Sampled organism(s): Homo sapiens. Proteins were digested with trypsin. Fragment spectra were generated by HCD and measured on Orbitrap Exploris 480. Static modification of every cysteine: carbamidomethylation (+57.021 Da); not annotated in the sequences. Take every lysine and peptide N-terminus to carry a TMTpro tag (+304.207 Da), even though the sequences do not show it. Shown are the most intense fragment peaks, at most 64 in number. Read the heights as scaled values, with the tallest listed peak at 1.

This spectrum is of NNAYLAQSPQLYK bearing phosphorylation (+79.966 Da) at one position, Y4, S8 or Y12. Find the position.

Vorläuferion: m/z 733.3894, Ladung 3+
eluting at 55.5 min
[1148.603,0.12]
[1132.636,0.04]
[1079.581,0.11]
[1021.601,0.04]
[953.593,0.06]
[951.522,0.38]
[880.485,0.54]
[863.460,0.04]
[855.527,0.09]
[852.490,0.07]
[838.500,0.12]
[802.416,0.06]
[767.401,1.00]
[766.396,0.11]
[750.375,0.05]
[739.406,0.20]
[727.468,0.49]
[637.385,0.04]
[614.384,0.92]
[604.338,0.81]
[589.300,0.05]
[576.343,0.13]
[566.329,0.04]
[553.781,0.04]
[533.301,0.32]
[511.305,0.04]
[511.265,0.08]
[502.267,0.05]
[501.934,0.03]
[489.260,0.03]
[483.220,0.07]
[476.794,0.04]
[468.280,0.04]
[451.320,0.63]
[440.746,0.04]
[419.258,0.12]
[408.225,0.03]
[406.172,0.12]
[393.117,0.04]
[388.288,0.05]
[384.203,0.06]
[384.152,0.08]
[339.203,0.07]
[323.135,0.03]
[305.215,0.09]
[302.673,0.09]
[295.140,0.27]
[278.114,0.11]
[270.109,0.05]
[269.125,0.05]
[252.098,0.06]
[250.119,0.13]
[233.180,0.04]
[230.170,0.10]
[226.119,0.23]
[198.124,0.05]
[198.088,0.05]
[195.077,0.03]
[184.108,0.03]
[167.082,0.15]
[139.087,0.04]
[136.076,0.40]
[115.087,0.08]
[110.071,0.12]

Modification at S8 explains b4 at 767.401, b5 at 880.485 and b6 at 951.522; modification at Y4 does not. Fits S8, not Y12: y2 at 614.384, y3 at 727.468 and y4 at 855.527. site: S8 | peptide: NNAYLAQS(+79.97)PQLYK.

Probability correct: 0.99
Peak identities: y1 = 451.32, y2 = 614.38, y3 = 727.47, y4 = 855.53, y5(2+) = 476.79, b1 = 419.26, b2 = 533.30, b3 = 604.34, b4 = 767.40, b5 = 880.49, b6 = 951.52, b7 = 1079.58, y4-NH3 = 838.50, y5-NH3(2+) = 468.28, y6-H3PO4 = 1021.60, y6-H3PO4(2+) = 511.31, b4-NH3 = 750.38, b5-NH3 = 863.46, b8-H3PO4 = 1148.60, a3 = 576.34, a4 = 739.41, a5 = 852.49, int. PQ-CO = 198.12, int. PQ = 226.12, int. PQL = 339.20, int. QS(+79.97)P = 393.12, int. PQLY = 502.27, Y immonium = 136.08, whole tag = 305.22